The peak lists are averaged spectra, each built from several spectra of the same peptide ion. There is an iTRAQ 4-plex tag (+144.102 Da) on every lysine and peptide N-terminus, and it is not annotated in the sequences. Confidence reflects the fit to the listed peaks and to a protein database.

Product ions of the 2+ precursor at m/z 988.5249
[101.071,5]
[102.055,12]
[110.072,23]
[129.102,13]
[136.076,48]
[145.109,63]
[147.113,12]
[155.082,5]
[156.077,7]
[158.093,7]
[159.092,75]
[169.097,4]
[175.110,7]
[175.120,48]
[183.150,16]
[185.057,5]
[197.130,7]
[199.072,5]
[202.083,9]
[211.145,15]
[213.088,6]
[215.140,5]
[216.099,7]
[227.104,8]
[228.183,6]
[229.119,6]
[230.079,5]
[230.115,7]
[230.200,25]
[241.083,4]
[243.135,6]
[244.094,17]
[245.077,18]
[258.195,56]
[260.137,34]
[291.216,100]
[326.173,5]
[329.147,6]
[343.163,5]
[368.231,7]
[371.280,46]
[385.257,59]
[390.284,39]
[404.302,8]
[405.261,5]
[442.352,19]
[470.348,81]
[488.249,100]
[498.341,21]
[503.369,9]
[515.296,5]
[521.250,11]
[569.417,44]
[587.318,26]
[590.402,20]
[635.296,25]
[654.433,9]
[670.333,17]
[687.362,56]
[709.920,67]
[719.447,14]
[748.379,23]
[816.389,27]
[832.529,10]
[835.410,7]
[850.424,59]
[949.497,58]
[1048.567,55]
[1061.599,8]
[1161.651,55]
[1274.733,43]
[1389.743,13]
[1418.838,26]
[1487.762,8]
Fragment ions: 291.22 = y1 | 390.28 = y2 | 503.37 = y3 | 590.40 = y4 | 719.45 = y5 | 832.53 = y6 | 1061.60 = y8 | 1389.74 = y11 | 260.14 = b1 | 488.25 = b3 | 587.32 = b4 | 816.39 = b6 | 329.15 = int(DVN) | 343.16 = int(NDL) | 102.06 = imm E | 145.11 = tag ion
Leading candidate: DIDVNDVNDLESIVK
Reliability: 99%
Formula: C79[13C]6H142N20[15N]2O31; Matched intensity: 27%; Residues whose order the peaks leave open: I2-D3, N5-D6, N8-D9

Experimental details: Material from Plasmodium falciparum was analysed. The data were collected using HCD fragmentation.